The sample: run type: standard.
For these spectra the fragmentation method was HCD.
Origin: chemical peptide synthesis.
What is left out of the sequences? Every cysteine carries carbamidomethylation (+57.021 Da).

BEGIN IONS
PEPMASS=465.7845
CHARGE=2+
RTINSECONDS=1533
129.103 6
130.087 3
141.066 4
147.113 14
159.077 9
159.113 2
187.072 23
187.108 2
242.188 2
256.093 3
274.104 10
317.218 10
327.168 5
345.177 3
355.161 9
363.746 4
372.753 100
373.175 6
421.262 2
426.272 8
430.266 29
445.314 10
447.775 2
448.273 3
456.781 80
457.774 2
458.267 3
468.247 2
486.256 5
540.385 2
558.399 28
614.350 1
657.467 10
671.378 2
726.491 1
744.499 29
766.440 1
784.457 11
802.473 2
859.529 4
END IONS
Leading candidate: ADSVLKGLK, 0.99
Modifications: none | Chemical formula: C41H75N11O13 | Explained intensity: 93% | Stretches of unproven order: none
Fragment annotation: y1-H2O (129.10); y1-NH3 (130.09); y1 (147.11); a2 (159.08); internal-SV-CO (159.11); b2 (187.07); internal-SV (187.11); y2-H2O (242.19); b3-H2O (256.09); b3 (274.10); y3 (317.22); a4 (345.18); b4-H2O (355.16); y7-H2O^2 (363.75); y7^2 (372.75); b4 (373.18); y8-H2O^2 (421.26); y8^2 (430.27); y4 (445.31); parent-H2O^2 (456.78); b5-H2O (468.25); b5 (486.26); y5 (558.40); b6 (614.35); y6 (657.47); b7 (671.38); y7-H2O (726.49); y7 (744.50); b8-H2O (766.44); b8 (784.46); y8 (859.53)